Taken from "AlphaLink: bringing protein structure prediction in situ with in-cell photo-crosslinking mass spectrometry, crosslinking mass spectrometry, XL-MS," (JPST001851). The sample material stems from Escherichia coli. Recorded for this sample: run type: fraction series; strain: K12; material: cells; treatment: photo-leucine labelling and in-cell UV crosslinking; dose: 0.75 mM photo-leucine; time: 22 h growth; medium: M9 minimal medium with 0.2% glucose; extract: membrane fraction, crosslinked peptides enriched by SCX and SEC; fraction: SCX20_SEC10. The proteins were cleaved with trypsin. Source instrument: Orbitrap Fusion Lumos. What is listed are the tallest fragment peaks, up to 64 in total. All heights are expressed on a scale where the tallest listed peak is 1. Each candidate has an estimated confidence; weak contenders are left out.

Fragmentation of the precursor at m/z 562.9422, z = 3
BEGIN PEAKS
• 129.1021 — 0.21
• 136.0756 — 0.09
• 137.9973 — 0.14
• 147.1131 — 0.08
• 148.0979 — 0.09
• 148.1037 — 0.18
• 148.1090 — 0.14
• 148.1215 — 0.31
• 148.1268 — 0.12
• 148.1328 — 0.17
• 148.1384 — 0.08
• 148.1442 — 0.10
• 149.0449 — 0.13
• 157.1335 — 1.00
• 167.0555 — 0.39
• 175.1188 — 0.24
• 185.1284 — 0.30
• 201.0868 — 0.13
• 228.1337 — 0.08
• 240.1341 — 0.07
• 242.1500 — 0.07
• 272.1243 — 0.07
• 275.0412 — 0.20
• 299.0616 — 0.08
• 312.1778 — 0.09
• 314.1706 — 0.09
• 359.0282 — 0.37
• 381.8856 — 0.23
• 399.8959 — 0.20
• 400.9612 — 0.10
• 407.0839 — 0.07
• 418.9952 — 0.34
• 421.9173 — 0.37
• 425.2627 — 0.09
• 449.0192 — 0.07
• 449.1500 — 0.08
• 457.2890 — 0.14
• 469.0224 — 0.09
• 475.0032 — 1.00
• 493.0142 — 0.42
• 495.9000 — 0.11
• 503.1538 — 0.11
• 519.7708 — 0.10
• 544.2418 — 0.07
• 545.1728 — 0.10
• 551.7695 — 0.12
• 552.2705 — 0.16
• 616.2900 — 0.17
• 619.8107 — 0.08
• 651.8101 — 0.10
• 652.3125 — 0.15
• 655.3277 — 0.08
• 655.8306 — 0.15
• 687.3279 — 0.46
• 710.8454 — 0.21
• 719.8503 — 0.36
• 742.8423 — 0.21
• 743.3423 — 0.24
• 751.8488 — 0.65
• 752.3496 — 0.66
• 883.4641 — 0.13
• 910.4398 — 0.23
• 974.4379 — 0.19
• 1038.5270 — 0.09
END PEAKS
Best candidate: AIEAAEKGDM(ox)TELHR - 99%
Theoretical neutral mass: 1685.8043 Da | Mass error: +0.3 ppm | Explained intensity: 44% | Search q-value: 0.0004 | Taxon: Escherichia coli | Observed mass: 1685.805 Da | Order taken from the database: A1-I2, G8-E12
What each peak is:
157.1335: a(2)
175.1188: y(1)
185.1284: b(2)
272.1243: int(EAA)
312.1778: y(2)
314.1706: b(3)
425.2627: y(3)
519.7708: y(9)-CH4SO^2
551.7695: y(9)^2
616.2900: y(10)^2
619.8107: y(11)-CH4SO^2
651.8101: y(11)^2
652.3125: y(11)^2 M+1
655.3277: y(12)-CH4SO^2
687.3279: y(12)^2
719.8503: y(13)-CH4SO^2
742.8423: y(13)-H2O^2
743.3423: y(13)-NH3^2
751.8488: y(13)^2
752.3496: y(13)^2 M+1
910.4398: y(8)-CH4SO
974.4379: y(8)
1038.5270: y(9)-CH4SO